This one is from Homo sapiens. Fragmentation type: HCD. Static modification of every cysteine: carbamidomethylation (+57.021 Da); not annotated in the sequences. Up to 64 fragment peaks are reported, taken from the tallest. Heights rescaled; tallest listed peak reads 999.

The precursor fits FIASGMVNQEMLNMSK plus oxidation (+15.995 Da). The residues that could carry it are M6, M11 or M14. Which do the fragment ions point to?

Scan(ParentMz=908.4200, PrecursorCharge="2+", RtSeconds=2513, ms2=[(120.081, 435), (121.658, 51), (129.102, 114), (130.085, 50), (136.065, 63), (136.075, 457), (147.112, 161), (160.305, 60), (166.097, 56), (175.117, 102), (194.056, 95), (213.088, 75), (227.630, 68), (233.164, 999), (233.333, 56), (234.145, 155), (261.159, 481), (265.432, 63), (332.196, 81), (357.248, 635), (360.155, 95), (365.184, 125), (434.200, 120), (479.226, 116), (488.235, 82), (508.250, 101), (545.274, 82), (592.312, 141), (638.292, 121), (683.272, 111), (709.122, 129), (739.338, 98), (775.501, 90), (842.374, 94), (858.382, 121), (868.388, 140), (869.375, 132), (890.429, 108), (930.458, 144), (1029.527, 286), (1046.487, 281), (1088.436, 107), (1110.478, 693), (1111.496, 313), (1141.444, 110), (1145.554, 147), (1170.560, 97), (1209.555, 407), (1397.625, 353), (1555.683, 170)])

The site is M11: FIASGMVNQEM[Oxidation]LNMSK. The ions y3 at 365.184, y4 at 479.226 and y5 at 592.312 fit M11 and not M14. Judged by y7 at 868.388, y9 at 1110.478 and y10 at 1209.555, the fit is to M11 and not to M6.

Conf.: confident, 99%
Matched peaks: 147.11 (y1) | 234.15 (y2) | 365.18 (y3) | 479.23 (y4) | 592.31 (y5) | 739.34 (y6) | 868.39 (y7) | 1110.48 (y9) | 1209.56 (y10) | 1397.63 (y12) | 1555.68 (y14) | 261.16 (b2) | 332.20 (b3) | 129.10 (y1-H2O) | 130.09 (y1-NH3) | 1046.49 (y9-CH4SO) | 1145.55 (y10-CH4SO) | 233.16 (a2) | 120.08 (imm. F)